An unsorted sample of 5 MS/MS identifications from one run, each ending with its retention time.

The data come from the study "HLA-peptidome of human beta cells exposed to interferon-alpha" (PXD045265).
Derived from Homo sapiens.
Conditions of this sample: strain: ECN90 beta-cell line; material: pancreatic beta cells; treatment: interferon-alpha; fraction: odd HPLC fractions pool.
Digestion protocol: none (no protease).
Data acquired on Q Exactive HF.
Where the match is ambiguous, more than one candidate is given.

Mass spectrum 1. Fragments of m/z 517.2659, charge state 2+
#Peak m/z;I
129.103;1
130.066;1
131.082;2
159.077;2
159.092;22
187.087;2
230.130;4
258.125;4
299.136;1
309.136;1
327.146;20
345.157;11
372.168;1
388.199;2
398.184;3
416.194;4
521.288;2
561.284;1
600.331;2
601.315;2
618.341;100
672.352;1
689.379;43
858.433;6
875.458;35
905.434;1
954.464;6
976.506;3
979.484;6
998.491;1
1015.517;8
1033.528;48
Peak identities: y5 = 618.341, precursor = 1033.528, y6 = 689.379, y7 = 875.458, immonium W = 159.092, b3-H2O = 327.146, b3 = 345.157, y7-NH3 = 858.433, b4 = 416.194, int(WA) = 258.125, int(WA-CO) = 230.130, y8 = 976.506, b4-H2O = 398.184, a2 = 131.082, b2 = 159.077, y5-NH3 = 601.315, y4 = 521.288, a4 = 388.199, y5-H2O = 600.331, y1-H2O = 129.103, y6-NH3 = 672.352
Leading candidate: GTWAPMRSK
P(correct): 0.99
Eluted at 31.5 min

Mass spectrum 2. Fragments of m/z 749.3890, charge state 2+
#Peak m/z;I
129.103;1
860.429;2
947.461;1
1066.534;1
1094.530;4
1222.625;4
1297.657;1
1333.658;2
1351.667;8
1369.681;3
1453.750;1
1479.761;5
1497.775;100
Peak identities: precursor = 1497.775, b11 = 1351.667, b10 = 1222.625, b9 = 1094.530, b11-H2O = 1333.658, b7 = 860.429, y1-H2O = 129.103, b8 = 947.461, y10 = 1297.657, a9 = 1066.534
Leading candidate: TVYRNPESFKEK
P(correct): 0.99
Eluted at 30.4 min

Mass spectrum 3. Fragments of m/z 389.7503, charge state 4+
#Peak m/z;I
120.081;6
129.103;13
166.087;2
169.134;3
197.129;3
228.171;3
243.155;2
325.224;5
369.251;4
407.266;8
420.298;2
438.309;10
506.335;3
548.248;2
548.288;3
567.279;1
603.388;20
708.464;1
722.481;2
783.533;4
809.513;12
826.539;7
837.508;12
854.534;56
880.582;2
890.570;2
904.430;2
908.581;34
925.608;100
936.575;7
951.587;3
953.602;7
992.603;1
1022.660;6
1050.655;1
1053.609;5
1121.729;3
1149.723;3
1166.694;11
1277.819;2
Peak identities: a8 = 925.608, b7 = 854.534, y5 = 603.388, b7-NH3 = 837.508, int(PVKL) = 438.309, y3 = 407.266, a7 = 826.539, b8-NH3 = 936.575, b8 = 953.602, a9 = 1022.660, b2-NH3(2+) = 120.081, int(PVK) = 325.224, a10 = 1121.729, y4 = 506.335, b10 = 1149.723, b6-H2O = 722.481, y1 = 166.087, b11 = 1277.819, b9 = 1050.655
Leading candidate: VRRVKTNVPVKLF
P(correct): 0.99
Eluted at 40.9 min

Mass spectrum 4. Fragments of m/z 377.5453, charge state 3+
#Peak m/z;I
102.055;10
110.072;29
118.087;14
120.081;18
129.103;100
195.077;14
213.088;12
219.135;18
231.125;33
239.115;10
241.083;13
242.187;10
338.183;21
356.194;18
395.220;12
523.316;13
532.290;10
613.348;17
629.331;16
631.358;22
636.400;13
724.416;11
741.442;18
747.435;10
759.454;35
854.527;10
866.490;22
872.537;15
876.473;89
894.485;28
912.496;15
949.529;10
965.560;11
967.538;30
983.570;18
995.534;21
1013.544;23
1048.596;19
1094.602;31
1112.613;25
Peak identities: y6 = 759.454, immonium H = 110.072, b7-H2O = 894.485, b8 = 1013.544, y5 = 631.358, b8-H2O = 995.534, y3-H2O = 338.183, y3 = 356.194, y6-H2O = 741.442, immonium F = 120.081, y2 = 219.135, y8-H2O = 983.570, y5-H2O = 613.348, b5-H2O = 629.331, y7 = 872.537, b7 = 912.496, y1 = 118.087, b2-H2O = 241.083, y7-H2O = 854.527, int(LK) = 242.187, a1 = 102.055, int(HT) = 239.115
Leading candidate: EELKFKHTV
P(correct): 0.99
Eluted at 31.8 min

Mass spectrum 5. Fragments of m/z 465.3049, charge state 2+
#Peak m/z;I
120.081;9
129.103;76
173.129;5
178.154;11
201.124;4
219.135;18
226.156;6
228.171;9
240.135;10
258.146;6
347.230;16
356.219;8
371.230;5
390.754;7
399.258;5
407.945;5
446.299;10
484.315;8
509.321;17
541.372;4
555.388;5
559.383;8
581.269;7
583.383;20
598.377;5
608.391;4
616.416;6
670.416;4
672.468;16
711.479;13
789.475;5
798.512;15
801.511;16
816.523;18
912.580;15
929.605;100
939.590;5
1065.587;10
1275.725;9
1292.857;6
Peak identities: precursor = 929.605, b5 = 583.383, y2 = 219.135, y3 = 347.230, y7 = 801.511, y6 = 672.468, b7 = 798.512, b6 = 711.479, b2-H2O = 240.135, y4 = 446.299, int(EII) = 356.219, y5 = 559.383, b4 = 484.315, b7-H2O(2+) = 390.754, b2 = 258.146, a5 = 555.388, b3 = 371.230, y2-H2O = 201.124, y5-H2O = 541.372
Leading candidate: KEIIVKSI
P(correct): 0.99
Eluted at 36.6 min